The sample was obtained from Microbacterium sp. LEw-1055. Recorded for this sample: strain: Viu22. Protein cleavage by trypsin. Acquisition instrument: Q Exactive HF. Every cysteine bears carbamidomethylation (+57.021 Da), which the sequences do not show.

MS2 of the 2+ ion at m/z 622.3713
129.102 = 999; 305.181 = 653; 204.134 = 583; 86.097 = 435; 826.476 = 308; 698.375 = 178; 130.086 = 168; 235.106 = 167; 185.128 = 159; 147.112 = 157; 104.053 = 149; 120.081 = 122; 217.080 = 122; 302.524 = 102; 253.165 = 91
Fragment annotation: y1 = 147.112, y2 = 204.134, y3 = 305.181, b6 = 698.375, b7 = 826.476, y1-H2O = 129.102, y1-NH3 = 130.086, b2-NH3 = 253.165, immonium L/I = 86.097
Match: IRADLEKLTGK
Confidence in the match: 99%
Mods: none | Chemical formula: C54H98N16O17 | Mass error: -1.2 ppm | Measured neutral mass: 1242.728 Da | Order taken from the database: I1-E6